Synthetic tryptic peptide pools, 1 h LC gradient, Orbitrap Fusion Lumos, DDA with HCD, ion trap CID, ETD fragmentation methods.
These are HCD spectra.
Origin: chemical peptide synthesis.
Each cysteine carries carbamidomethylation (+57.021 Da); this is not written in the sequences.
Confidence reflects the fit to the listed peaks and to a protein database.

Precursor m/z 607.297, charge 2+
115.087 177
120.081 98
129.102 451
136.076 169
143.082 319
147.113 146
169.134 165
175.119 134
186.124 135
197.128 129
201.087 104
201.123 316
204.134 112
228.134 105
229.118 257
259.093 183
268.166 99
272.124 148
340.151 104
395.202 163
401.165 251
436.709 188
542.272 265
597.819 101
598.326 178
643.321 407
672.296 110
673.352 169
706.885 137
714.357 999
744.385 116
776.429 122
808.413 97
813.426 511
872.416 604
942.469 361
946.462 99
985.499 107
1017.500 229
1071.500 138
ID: AAEEVATFYGR [very strong]
Bonds covered: 8 of 10; Neutral mass: 1212.579 Da; Termini: one end was not made by the enzyme; Order taken from the database: Y9-G10
Annotated peaks:
175.119: y1
395.202: y3
542.272: y4
643.321: y5
714.357: y6
813.426: y7
942.469: y8
143.082: b2
272.124: b3
401.165: b4
115.087: a2
201.087: int AE
201.123: int EV-CO
229.118: int EV
259.093: int EE
120.081: imm(F)
136.076: imm(Y)